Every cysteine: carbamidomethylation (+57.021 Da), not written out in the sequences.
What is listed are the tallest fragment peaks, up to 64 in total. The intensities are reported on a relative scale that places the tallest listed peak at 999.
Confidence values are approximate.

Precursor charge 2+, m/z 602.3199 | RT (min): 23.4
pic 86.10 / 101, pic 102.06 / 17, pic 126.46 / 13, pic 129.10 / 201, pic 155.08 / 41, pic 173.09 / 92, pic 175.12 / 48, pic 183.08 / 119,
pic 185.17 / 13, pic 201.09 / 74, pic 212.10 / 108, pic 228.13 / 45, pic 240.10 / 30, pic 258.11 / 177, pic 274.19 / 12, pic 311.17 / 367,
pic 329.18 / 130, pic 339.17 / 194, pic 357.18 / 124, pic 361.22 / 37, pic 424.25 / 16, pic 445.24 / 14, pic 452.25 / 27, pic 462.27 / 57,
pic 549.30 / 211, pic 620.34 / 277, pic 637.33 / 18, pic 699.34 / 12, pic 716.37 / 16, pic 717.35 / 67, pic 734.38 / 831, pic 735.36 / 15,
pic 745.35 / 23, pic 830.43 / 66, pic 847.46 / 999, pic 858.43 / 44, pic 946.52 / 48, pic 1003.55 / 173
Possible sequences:
1. EAGVINASTSVR | high, 99%
Mods: none
Molecular formula: C49H86N16O19
Theoretical neutral mass: 1202.6255 Da
Precursor mass error: -0.2 ppm
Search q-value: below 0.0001
Source protein: Uncharacterized protein (SMACR_06001, A0A8S8ZAH3)
Location: 93-104
Organism: Sordaria macrospora
Neutral mass: 1202.625 Da
Fragment matches:
y8: 847.46
y7: 734.38
y6: 620.34
y5: 549.30
b4-H2O: 339.17
b3: 258.11
y10: 1003.55
a4: 329.18
b4: 357.18
b2-H2O: 183.08
imm(L/I): 86.10
a2: 173.09
b2: 201.09
y7-NH3: 717.35
y8-NH3: 830.43
y4: 462.27
y9: 946.52
y1: 175.12
int. IN: 228.13
y3: 361.22
b3-H2O: 240.10
b5-H2O: 452.25
b7-H2O: 637.33
a1: 102.06
y7-H2O: 716.37
y4-NH3: 445.24
y2: 274.19

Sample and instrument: The biological source of the sample is Sordaria macrospora. The sample: strain: R19027 (wild type); genotype: wild type; genome: PRJNA391581; material: mycelium; time: 7 days; medium: BMM liquid medium; method: trypsin digestion, pH 8. Protease: trypsin.